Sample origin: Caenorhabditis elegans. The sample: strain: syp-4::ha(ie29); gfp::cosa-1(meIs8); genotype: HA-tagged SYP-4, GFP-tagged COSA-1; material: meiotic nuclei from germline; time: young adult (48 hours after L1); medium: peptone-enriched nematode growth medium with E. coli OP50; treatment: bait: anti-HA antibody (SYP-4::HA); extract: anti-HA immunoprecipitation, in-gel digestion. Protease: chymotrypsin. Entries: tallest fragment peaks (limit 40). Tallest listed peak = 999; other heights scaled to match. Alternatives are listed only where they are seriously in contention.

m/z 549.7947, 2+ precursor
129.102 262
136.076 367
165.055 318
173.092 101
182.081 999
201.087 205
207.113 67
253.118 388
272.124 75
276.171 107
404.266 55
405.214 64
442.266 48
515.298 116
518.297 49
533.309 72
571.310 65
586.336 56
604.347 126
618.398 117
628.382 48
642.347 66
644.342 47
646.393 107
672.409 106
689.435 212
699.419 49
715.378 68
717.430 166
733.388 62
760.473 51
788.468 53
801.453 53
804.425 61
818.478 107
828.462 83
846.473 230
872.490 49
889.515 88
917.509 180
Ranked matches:
1. KFKEIAEAY 99%
PTMs: none; Theoretical neutral mass: 1097.5757 Da; Share of listed intensity explained: 73%; Bonds covered: 7 of 8; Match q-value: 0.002; From protein: DnaJ homolog subfamily B member 13 (dnj-13, Q20774); Location: 44-52; Protein's organism: Caenorhabditis elegans; Peptide ends: one end was not made by the enzyme; Order not shown by the fragments: K1-F2
Fragment ions: 136.076 immonium Y; 173.092 int AE-CO; 182.081 y1; 201.087 int AE; 253.118 y2; 272.124 int AEA; 276.171 b2; 404.266 b3; 405.214 int FKE; 442.266 int KEIA; 515.298 b4-H2O; 518.297 int FKEI; 533.309 b4; 618.398 a5; 628.382 b5-H2O; 646.393 b5; 689.435 a6; 699.419 b6-H2O; 717.430 b6; 818.478 a7; 828.462 b7-H2O; 846.473 b7; 889.515 a8; 917.509 b8